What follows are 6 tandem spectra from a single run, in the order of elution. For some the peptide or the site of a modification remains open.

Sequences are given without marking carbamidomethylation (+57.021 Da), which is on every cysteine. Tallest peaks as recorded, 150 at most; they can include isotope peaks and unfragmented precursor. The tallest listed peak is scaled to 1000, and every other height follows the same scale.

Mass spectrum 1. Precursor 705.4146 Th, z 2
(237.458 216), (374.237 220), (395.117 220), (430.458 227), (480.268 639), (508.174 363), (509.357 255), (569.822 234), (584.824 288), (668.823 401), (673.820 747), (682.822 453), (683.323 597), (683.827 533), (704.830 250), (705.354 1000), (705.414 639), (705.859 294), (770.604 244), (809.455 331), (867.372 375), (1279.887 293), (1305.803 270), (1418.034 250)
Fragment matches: none
ID: no confident match

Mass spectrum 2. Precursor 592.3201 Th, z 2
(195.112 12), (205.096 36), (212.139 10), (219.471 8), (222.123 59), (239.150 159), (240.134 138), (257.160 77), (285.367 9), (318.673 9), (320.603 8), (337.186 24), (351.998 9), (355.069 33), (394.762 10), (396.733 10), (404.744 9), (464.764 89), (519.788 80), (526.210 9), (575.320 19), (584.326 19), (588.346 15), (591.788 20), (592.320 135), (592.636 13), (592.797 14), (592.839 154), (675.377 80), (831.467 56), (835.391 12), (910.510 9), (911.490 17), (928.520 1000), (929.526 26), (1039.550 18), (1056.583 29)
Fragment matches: 575.320 b5; 592.320 parent^2+
ID: LFTGRYDRR, toss-up, 45%
Probably mixed in: KQPGVSAQTIR [z=2] - 257.160 b2; 588.346 y5; 675.377 y6; 831.467 y8; 928.520 y9; 1056.583 y10

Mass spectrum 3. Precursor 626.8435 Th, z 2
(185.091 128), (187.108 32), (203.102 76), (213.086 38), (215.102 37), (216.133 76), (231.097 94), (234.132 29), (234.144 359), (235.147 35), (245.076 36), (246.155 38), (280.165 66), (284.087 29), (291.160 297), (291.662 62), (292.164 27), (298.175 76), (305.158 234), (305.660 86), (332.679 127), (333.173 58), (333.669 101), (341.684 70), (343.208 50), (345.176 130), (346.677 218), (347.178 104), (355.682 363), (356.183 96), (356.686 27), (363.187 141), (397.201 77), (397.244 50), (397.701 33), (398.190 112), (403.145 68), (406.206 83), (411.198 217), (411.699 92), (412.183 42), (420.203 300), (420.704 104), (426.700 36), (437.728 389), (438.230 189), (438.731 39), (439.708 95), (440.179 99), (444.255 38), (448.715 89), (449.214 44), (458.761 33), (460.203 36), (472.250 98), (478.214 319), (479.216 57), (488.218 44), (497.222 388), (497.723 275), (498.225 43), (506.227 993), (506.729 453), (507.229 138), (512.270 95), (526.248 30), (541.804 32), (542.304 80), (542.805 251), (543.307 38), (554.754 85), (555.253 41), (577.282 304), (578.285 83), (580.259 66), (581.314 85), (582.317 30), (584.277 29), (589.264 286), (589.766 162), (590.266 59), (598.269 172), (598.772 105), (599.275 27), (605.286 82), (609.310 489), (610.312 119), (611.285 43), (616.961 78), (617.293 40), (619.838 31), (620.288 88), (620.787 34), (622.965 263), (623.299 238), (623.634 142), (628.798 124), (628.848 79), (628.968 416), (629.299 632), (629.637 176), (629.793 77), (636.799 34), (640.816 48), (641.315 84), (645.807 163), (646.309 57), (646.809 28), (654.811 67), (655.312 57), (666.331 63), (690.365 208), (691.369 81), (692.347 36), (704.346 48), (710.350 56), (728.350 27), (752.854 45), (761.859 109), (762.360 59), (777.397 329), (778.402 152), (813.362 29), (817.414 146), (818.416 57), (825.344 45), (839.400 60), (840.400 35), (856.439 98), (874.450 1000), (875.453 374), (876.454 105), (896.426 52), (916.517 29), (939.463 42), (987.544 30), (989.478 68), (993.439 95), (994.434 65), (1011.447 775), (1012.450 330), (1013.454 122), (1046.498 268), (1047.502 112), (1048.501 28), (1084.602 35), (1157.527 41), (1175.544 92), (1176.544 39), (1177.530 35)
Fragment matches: none
ID: no peptide assigned

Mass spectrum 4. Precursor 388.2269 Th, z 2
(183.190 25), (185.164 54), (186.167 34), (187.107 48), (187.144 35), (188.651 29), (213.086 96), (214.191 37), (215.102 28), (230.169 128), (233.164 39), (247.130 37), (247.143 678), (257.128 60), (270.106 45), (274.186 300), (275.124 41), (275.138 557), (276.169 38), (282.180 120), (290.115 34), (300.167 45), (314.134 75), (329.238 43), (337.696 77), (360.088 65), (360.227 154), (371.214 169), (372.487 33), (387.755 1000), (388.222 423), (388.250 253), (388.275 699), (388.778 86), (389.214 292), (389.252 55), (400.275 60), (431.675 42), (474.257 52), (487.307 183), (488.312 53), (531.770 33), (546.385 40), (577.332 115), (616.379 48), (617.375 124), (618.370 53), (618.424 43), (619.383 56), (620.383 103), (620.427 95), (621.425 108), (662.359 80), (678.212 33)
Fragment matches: none
ID: none found

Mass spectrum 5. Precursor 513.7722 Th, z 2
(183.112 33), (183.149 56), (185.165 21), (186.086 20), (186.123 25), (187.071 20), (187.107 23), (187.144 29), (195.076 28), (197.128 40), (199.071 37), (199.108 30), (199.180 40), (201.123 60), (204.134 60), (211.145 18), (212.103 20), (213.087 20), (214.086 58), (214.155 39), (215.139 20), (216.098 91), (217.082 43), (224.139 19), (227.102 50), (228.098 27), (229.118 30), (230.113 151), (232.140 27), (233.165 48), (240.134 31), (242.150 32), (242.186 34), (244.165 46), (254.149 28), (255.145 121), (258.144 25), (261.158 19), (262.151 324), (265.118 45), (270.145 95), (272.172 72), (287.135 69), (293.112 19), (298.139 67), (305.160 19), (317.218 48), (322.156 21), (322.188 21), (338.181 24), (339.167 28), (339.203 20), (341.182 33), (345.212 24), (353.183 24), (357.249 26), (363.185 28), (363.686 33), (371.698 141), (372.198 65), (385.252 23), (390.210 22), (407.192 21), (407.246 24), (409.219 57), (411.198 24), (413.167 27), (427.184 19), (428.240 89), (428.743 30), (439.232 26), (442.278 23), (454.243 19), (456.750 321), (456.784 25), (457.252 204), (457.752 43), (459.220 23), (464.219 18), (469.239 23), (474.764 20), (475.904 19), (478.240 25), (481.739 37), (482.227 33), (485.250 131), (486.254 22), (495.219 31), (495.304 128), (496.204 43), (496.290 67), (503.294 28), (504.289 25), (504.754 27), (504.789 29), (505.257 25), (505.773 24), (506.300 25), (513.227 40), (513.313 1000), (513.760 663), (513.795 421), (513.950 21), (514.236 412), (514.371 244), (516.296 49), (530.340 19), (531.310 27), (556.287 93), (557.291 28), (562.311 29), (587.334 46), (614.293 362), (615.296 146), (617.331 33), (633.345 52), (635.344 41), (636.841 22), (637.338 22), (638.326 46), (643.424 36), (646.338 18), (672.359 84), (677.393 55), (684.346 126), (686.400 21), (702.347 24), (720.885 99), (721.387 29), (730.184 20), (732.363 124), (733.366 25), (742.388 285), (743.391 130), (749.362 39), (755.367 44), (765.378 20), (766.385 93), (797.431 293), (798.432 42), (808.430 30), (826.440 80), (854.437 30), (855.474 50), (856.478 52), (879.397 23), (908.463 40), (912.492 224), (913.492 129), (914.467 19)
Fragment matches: 338.181 y2 +YR; 409.219 y3 +A; 556.287 y4 +F; 684.346 y5 +Q; 797.431 y6 +L; 230.113 b2 +TQ; 908.463 y7-NH3; 212.103 b2-H2O; 213.087 b2-NH3; 557.291 y4 isotope; 798.432 y6 isotope
ID: TQLQFAYR, likely, 80%
Probably mixed in: IGLKEYFR [z=2] - 322.188 y2; 485.250 y3; 614.293 y4; 742.388 y5; 855.474 y6; 912.492 y7

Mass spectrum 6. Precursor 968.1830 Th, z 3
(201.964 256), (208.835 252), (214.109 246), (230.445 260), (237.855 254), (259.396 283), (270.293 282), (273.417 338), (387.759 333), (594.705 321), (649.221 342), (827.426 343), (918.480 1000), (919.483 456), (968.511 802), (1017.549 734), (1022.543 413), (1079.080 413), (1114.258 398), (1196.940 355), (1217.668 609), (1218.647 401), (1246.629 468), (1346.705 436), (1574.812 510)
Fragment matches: 918.480 y8; 1017.549 y9 +V; 1217.668 y11 +SL; 1346.705 y12 +E; 1574.812 y14 +EV; 919.483 y8 isotope
ID: ENEFKVIAGQLVEVESLVAMKDLANR, toss-up, 60%

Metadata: The analysed material came from Thermochaetoides thermophila. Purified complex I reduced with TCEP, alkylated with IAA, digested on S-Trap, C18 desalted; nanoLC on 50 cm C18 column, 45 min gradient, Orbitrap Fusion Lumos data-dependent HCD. Sample conditions: material: purified mitochondrial complex I. Enzyme used for proteolysis: trypsin. How were the spectra acquired? On Orbitrap Fusion Lumos, using HCD.